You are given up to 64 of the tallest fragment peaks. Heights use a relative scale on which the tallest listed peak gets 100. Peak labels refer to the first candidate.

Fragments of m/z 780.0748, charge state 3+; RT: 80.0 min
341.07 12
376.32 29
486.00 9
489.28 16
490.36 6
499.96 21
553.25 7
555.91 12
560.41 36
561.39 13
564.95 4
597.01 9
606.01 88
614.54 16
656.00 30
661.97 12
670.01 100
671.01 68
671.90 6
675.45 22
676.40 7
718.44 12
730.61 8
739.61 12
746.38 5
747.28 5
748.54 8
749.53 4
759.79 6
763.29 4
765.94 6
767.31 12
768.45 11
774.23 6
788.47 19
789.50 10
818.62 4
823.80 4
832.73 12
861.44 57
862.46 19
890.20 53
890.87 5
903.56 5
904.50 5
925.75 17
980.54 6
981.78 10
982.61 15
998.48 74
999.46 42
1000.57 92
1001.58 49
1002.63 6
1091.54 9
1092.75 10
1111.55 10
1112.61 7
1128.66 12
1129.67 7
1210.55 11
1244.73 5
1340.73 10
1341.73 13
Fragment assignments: 376.32 is y1 | 489.28 is y2 | 560.41 is y3 | 675.45 is y4 | 788.47 is y5 | 903.56 is y6 | 1000.57 is y7 | 1128.66 is y8 | 564.95 is y8 2+ | 1340.73 is y10 | 739.61 is y11 2+ | 746.38 is b5 | 861.44 is b6 | 998.48 is b7 | 499.96 is b7 2+ | 1210.55 is b9 | 606.01 is b9 2+ | 670.01 is b10 2+ | 832.73 is b13 2+ | 890.20 is b14 2+ | 925.75 is b15 2+ | 981.78 is b16 2+ | 555.91 is y8-H2O 2+ | 661.97 is y10-H2O 2+ | 730.61 is y11-H2O 2+ | 597.01 is b9-H2O 2+ or y14-H2O 3+ | 718.44 is b11 2+ or a5 | 767.31 is b12-NH3 2+ or b12-H2O 2+ | 774.23 is precursor-H2O 3+ | 490.36 is y2 isotope | 561.39 is y3 isotope | 676.40 is y4 isotope | 789.50 is y5 isotope | 862.46 is b6 isotope | 999.46 is b7 isotope | 1001.58 is y7 isotope | 1129.67 is y8 isotope
Ranked matches:
* (tmt)-MNGTLDHPDQPDLDAIK(tmt), 99%
Formula: C95[13C]8H166N24[15N]2O33S | Calculated monoisotopic mass: 2337.2040 Da | Mass error: -0.6 ppm | Source protein: CUGBP Elav-like family member 1 (CELF1, Q92879) | Protein positions: 1-17 | Organism: Homo sapiens | Measured neutral mass: 2337.203 Da | Order not fixed by the main ion series: M1-L5, P8-D9

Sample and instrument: Biological source: Homo sapiens. Sample details: fraction: 18. The sample was digested using trypsin. The fragmentation method was CID, and the measurements were made on Orbitrap Fusion Lumos. Fragment m/z values are accurate only to about 0.5.